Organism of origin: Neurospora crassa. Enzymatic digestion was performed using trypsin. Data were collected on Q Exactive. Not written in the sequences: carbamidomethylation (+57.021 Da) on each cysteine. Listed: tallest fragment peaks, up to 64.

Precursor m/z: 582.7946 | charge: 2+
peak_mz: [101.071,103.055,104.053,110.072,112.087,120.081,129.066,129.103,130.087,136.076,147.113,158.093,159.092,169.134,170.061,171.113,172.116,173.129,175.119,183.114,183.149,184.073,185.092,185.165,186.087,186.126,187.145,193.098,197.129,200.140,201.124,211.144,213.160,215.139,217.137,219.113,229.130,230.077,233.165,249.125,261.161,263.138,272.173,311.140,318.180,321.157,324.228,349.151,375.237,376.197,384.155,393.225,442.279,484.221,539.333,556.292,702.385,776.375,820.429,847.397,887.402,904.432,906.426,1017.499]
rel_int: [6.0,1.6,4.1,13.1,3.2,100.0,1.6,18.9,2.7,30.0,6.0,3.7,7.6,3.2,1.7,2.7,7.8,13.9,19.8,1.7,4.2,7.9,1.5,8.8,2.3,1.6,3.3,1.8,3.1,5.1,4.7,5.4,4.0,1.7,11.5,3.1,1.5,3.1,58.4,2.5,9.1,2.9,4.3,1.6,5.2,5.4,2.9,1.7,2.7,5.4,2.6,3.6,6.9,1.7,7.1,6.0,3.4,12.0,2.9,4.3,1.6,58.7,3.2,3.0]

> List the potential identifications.
FIGAGYYFAR (high)

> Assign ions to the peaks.
- internal GA-CO, 101.071
- immonium R-NH3, 112.087
- immonium F, 120.081
- internal GA, 129.066
- immonium Y, 136.076
- y1-NH3, 158.093
- internal IG, 171.113
- y1, 175.119
- internal GAG, 186.087
- internal FA, 219.113
- y2-NH3, 229.130
- a2, 233.165
- b2, 261.161
- internal YF, 311.140
- b3, 318.180
- internal GAGY, 349.151
- y3-NH3, 376.197
- internal GYY, 384.155
- y3, 393.225
- y4, 556.292
- y6, 776.375
- y7, 847.397
- y8-NH3, 887.402
- y8, 904.432
- y9, 1017.499

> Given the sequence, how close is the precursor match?
The calculated value is m/z 582.7955, and the resulting error is -1.5 ppm.